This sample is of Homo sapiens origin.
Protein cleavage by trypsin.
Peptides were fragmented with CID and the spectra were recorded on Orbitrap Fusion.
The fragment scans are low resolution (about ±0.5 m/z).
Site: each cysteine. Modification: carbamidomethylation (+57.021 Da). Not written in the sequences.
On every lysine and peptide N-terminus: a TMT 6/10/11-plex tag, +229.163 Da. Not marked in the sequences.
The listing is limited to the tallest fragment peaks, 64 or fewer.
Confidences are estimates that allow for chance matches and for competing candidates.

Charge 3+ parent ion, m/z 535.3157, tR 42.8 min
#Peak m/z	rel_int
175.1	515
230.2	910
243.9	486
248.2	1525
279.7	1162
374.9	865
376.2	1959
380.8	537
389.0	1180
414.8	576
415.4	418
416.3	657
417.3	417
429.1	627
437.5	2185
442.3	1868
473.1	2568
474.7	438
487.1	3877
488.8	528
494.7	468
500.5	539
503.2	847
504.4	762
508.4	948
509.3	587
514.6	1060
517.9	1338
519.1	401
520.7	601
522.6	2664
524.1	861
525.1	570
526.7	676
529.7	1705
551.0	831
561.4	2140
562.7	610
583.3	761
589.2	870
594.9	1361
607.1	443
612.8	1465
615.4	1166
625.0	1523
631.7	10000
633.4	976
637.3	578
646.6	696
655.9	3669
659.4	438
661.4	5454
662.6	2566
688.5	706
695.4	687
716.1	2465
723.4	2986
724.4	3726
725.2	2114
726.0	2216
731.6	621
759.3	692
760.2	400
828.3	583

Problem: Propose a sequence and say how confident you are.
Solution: GRDAFPVAGQK, probability 0.99

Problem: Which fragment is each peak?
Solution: {"y1": 376.2, "y3": 561.4, "y5": 731.6, "y6++": 414.8, "y8++": 524.1, "y10++": 659.4, "b3++": 279.7, "b5++": 389.0, "b6++": 437.5, "b7++": 487.1, "b8++": 522.6, "b9++": 551.0}

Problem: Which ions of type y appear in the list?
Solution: y1, y3, y5, y6, y8 and y10.

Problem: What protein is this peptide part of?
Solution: UV excision repair protein RAD23 homolog A (RAD23A, P54725), residues 37 to 47.

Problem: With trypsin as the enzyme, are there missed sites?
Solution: 1; cleavage was missed after R2.